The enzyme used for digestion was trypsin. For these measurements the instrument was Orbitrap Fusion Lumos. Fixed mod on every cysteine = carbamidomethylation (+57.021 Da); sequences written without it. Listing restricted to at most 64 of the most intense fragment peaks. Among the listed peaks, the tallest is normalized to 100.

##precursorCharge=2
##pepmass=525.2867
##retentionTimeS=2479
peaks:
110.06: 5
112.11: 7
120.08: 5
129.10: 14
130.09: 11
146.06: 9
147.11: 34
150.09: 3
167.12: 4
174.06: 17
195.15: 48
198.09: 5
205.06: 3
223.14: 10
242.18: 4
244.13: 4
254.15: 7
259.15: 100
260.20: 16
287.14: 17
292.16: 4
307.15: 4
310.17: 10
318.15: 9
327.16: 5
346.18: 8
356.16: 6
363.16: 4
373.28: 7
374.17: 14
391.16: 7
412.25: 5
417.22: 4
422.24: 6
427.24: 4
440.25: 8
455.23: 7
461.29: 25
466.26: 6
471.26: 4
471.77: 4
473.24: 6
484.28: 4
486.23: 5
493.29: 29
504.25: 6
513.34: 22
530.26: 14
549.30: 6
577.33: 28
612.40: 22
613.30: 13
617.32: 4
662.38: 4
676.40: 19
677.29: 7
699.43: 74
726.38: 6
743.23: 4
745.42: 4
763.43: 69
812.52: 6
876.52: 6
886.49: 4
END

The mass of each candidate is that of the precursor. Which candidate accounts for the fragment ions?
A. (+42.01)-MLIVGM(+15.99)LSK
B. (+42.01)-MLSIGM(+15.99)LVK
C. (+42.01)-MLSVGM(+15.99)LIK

(+42.01)-MLSVGM(+15.99)LIK, listed as C.

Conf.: 90%
Matched peaks: y1 (147.11), y2 (260.20), y3 (373.28), y5 (577.33), y6 (676.40), y7 (763.43), y8 (876.52), b1 (174.06), b2 (287.14), b3 (374.17), b4 (473.24), b5 (530.26), b6 (677.29), y1-H2O (129.10), y1-NH3 (130.09), y2-H2O (242.18), y5-CH4SO (513.34), y6-CH4SO (612.40), y7-CH4SO (699.43), y7-H2O (745.42), y8-CH4SO (812.52), b3-H2O (356.16), b4-H2O (455.23), b6-CH4SO (613.30), b7-CH4SO (726.38), a1 (146.06), a2 (259.15), a3 (346.18), prec-CH4SO 2+ (493.29), int. GM(+15.99) (205.06), int. SVG (244.13), int. GM(+15.99)L (318.15), int. SVGM(+15.99) (391.16), int. VGM(+15.99)L (417.22)